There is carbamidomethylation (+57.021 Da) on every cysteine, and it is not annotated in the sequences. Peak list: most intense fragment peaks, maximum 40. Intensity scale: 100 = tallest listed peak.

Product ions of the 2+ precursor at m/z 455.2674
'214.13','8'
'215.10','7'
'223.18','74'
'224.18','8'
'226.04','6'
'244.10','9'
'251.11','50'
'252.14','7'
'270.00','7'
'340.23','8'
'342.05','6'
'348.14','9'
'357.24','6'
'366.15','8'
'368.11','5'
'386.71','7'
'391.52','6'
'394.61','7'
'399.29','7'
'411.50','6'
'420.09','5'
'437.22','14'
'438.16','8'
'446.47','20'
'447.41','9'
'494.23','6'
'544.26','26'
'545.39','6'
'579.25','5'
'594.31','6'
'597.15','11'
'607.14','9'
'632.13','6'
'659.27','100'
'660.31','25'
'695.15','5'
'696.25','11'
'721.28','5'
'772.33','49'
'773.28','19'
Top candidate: HIDQIKR
Match confidence: very high, 99%
Mods: none | Elemental formula: C39H68N14O11 | Matched intensity: 71% | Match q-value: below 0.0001 | Taxon: Bacillus subtilis | Measured neutral mass: 908.520 Da | Residues the ladder does not order: K6-R7
Fragment annotation:
544.26  y4
659.27  y5
772.33  y6
386.71  y6++
251.11  b2
366.15  b3
494.23  b4
607.14  b5
399.29  y3-NH3
348.14  b3-H2O
223.18  a2
579.25  a5
446.47  precursor-H2O++
545.39  y4 M+1
660.31  y5 M+1
773.28  y6 M+1

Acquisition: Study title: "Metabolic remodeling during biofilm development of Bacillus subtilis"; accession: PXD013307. The biological source of the sample is Bacillus subtilis subsp. subtilis NCIB 3610 = ATCC 6051 = DSM 10. Sample conditions: strain: NCIB 3610; material: pellicle biofilm cells; time: 32 h. Enzyme: trypsin. Method used for fragmentation: HCD. Fragment m/z values are accurate only to about 0.5.